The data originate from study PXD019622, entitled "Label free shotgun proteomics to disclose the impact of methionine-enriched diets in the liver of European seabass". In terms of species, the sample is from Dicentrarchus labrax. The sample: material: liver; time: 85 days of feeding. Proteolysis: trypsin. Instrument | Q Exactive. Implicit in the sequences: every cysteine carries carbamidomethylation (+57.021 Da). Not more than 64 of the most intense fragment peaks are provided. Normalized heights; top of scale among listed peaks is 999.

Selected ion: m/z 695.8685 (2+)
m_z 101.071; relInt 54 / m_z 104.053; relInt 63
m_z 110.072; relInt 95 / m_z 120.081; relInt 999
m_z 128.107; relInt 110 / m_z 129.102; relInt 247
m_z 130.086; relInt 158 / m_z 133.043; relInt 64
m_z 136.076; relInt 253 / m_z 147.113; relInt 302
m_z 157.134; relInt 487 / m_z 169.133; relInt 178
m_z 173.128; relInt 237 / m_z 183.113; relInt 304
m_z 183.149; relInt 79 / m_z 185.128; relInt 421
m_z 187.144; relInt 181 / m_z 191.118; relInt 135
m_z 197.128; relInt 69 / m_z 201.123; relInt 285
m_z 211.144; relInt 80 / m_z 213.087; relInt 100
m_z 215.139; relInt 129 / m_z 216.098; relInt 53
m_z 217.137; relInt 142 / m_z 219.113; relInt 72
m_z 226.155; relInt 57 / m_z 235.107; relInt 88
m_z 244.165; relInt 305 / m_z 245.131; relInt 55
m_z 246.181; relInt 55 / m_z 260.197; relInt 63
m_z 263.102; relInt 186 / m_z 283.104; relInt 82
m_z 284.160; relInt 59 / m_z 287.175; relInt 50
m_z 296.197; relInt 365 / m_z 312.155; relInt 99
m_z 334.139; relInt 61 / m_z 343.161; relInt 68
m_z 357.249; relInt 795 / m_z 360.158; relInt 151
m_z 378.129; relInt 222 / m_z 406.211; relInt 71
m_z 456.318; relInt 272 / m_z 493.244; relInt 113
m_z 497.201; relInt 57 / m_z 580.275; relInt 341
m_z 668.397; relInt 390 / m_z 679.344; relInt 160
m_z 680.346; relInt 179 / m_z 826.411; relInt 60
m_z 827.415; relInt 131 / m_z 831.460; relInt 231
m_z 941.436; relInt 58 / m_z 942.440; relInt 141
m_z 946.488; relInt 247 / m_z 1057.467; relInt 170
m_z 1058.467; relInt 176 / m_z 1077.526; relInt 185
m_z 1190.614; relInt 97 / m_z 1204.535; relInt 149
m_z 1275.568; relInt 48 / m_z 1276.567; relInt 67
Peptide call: VTLMDYPDVPLK - 99%
PTMs: none | Share of listed intensity explained: 42% | From protein: Alpha-L-fucosidase (LOC127357701, A0A8P4KK27) | Position in protein: 416-427 | Taxon: Dicentrarchus labrax | Neutral mass: 1389.722 Da
Peak identities: M immonium 104.053; y1-H2O 129.102; y1-NH3 130.086; Y immonium 136.076; y1 147.113; a2 173.128; b2-H2O 183.113; b2 201.123; y2 260.197; b3-H2O 296.197; int(PDV) 312.155; y3 357.249; int(LMD) 360.158; y4 456.318; y6 668.397; y7 831.460; y8 946.488; y9 1077.526; y10 1190.614